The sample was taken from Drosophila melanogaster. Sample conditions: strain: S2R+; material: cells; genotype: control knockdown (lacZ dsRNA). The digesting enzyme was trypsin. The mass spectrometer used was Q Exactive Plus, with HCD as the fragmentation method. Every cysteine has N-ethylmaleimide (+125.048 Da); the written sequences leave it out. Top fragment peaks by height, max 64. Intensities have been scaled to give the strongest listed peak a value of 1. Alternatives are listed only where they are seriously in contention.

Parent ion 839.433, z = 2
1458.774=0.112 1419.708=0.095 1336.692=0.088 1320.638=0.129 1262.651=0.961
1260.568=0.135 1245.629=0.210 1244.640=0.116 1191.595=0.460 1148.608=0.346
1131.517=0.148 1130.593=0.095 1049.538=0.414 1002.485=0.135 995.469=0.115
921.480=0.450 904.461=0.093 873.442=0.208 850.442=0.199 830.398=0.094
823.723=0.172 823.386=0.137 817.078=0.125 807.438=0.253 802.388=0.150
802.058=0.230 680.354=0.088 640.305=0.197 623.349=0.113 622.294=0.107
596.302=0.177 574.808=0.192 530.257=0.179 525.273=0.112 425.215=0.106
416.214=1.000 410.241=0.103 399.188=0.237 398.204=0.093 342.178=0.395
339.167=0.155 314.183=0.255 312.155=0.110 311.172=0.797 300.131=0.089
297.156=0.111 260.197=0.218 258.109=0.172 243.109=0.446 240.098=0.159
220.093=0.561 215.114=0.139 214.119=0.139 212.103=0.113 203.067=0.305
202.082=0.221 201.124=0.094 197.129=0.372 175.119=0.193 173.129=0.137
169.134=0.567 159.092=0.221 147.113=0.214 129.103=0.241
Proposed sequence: GGGAVGGPSPLAQVNPVNS
Confidence: 99%
Calculated mass: 1676.8482 Da | Matched intensity: 65% | Bond coverage: 9 of 18 | Protein: Kinesin heavy chain (Khc, P17210) | Residues: 957-975 | Protein's organism: Drosophila melanogaster | Observed mass: 1676.851 Da
Fragment ions: int(PV-CO) at 169.134, int(PV) at 197.129, y2-H2O at 202.082, y2-NH3 at 203.067, int(NP) at 212.103, int(VN) at 214.119, a4 at 215.114, y2 at 220.093, b4 at 243.109, int(VNP) at 311.172, a5 at 314.183, int(GPSP) at 339.167, b5 at 342.178, y4-H2O at 398.204, y4-NH3 at 399.188, int(PLAQ) at 410.241, y4 at 416.214, int(NPVN) at 425.215, y5 at 530.257, b9-H2O at 622.294, int(PLAQVN) at 623.349, b9 at 640.305, b11 at 850.442, b12 at 921.480, b13 at 1049.538, b14-H2O at 1130.593, b14 at 1148.608, b15-H2O at 1244.640, b15-NH3 at 1245.629, b15 at 1262.651, y14 at 1336.692, b17 at 1458.774